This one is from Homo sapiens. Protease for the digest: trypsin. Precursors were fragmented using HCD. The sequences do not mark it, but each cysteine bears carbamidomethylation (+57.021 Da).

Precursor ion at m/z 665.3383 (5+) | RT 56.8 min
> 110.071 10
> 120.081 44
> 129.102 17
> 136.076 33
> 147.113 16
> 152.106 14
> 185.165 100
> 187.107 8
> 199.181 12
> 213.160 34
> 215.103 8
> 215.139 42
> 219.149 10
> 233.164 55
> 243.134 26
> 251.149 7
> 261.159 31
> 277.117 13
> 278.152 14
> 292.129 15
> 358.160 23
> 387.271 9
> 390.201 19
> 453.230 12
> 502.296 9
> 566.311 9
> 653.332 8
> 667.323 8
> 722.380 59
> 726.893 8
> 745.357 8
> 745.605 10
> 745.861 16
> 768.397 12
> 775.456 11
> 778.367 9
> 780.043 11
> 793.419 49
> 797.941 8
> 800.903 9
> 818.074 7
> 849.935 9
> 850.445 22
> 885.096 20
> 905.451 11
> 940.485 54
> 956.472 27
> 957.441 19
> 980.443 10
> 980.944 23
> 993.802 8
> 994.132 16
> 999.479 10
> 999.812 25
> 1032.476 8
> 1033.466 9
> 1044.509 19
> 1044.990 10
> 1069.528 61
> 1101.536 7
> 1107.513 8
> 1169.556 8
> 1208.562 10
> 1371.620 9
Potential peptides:
1) VILEDVAMLHIKPDQFTYTSDHFETIMK as its M+1 isotope [90%]
Elemental formula: C151H233N35O45S2 | Monoisotopic mass: 3320.6461 Da | Bonds covered: 13 of 27 | Source protein: Bifunctional glutamate/proline--tRNA ligase (EPRS1, P07814) | Taxon: Homo sapiens | Order taken from the database: V1-I2, D5-V6, A7-L9, H10-K12, P13-T17, S20-D21, F23-I26
Peak annotations:
mz,ion
185.165,a2
120.081,F immonium
213.160,b2
136.076,Y immonium
956.472,y24^3
999.812,y25^3 13C
358.160,internal LED
980.944,y16^2 13C
885.096,y22^3
129.102,y1-H2O
147.113,y1
278.152,y2
453.230,y7^2
768.397,y6
780.043,y19^3
905.451,y7
110.071,H immonium
1208.562,y10
980.443,y16^2
999.479,y25^3
1371.620,y11
1169.556,y19^2
1107.513,y9